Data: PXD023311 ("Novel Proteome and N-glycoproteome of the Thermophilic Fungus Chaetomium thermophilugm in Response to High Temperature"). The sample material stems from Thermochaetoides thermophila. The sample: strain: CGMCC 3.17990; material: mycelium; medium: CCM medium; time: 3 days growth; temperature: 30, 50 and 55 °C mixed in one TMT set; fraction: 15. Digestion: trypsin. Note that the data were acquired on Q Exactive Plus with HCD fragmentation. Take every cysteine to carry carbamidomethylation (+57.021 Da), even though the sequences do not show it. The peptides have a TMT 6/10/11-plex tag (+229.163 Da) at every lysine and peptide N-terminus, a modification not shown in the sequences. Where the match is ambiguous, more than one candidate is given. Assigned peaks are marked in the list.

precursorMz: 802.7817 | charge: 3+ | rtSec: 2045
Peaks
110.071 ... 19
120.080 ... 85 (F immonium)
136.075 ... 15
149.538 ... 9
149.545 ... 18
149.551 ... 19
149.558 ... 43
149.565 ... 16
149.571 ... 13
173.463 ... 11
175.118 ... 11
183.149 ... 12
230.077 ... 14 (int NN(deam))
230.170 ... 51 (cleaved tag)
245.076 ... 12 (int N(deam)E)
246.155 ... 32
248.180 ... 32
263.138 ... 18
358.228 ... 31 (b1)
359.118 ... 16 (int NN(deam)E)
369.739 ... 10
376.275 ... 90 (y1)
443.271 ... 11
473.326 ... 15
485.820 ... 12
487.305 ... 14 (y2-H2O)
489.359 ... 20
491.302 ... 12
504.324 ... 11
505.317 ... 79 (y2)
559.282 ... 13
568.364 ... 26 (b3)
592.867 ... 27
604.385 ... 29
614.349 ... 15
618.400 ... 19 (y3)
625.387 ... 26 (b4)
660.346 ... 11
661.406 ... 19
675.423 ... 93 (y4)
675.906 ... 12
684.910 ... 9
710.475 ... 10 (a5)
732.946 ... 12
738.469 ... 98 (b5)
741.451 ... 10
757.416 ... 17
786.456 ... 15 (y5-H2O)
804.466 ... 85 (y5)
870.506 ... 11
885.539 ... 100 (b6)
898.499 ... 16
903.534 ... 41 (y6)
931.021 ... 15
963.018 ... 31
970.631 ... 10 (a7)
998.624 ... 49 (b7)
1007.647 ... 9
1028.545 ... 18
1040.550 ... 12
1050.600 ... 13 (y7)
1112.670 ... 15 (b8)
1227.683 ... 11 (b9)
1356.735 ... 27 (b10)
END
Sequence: QPIGLFINN(deam)EFVEGIEK
How sure: highly likely
Modified residues: deamidation on N9
Molecular formula: C106[13C]8H178N22[15N]2O32
Calculated mass: 2405.3248 Da
Share of listed intensity explained: 61%
Bond coverage: 15 of 16
Organism: Chaetomium thermophilum
Order taken from the database: P2-I3